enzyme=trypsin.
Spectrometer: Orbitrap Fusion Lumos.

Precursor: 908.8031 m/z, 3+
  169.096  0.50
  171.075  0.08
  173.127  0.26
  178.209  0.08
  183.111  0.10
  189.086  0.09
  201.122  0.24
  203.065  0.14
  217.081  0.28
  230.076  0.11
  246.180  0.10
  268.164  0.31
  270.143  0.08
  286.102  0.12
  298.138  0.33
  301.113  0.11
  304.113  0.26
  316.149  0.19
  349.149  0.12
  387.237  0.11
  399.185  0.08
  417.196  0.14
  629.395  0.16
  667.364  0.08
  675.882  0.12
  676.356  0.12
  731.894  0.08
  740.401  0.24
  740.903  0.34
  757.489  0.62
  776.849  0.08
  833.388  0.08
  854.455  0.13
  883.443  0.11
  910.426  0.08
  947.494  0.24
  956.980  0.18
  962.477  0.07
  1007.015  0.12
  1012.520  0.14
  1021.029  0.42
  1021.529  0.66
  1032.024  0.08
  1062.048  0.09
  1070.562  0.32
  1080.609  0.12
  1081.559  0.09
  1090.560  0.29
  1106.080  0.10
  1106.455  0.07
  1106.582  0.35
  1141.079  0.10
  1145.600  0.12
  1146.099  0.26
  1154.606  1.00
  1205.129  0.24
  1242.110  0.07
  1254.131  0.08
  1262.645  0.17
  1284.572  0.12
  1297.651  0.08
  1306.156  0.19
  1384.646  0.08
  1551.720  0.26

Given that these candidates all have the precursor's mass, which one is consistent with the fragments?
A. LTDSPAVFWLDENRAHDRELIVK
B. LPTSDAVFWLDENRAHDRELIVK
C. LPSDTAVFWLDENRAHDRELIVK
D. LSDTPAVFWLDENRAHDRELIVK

D.

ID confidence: 0.99
Ions assigned: int PA 169.096, a2 173.127, b2-18 183.111, int DT-28 189.086, b2 201.122, int SD 203.065, int DT 217.081, y2 246.180, int PAV 268.164, int TPA 270.143, int SDT-18 286.102, b3-18 298.138, int SDT 304.113, b3 316.149, b4-18 399.185, b4 417.196, y11-17^2 667.364, y11^2 675.882, y12-17^2 731.894, y12^2 740.401, y12^2+i 740.903, y6 757.489, y14^2 854.455, y15^2 947.494, y16-17^2 1012.520, y16^2 1021.029, y16^2+i 1021.529, y17-17^2 1062.048, y17^2 1070.562, y9 1080.609, y18^2 1106.080, y19-18^2 1145.600, y19-17^2 1146.099, y19^2 1154.606, y20^2 1205.129, y21-17^2 1254.131, y21^2 1262.645, y22-17^2 1297.651, y22^2 1306.156